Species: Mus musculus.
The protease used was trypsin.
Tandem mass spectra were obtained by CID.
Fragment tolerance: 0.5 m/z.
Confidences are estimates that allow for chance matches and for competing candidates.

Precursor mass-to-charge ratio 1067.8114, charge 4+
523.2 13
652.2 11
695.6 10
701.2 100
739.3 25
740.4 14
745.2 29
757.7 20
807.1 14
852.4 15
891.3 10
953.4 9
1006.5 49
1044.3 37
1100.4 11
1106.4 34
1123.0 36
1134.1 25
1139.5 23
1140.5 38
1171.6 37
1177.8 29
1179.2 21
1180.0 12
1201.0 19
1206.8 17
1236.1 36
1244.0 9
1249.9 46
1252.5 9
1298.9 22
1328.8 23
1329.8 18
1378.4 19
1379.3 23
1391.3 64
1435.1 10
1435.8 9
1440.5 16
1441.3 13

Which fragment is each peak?
523.2,y2 +FK(tmt)
652.2,y3 +E
739.3,y4 +S
852.4,y5 +L
953.4,y6 +T
1139.5,y8 +GE
1252.5,y9 +L
695.6,y10^2 +H
1123.0,y17^2
1179.2,y18^2 +L
1236.1,y19^2 +L
1328.8,y21^2 +SV
1378.4,y22^2 +V
1435.1,y23^2 +I
1100.4,b8
1440.5,b24^2
1006.5,b25^3 +H
1044.3,b26^3 +L
740.4,y4 13C

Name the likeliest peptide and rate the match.
1. (tmt)-QVINNAC(cam)ATQAIVSVLLNC(cam)THQDVHLGETLSEFK(tmt) (near certain)

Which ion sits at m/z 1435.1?
m/z 1435.1 is y23^2: the last 23 residues (IVSVLLNCTHQDVHLGETLSEFK), charge 2+.

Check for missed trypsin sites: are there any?
No site was missed.

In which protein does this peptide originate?
Ubiquitin carboxyl-terminal hydrolase isozyme L5 (Uchl5, Q9WUP7), residues 82 to 115.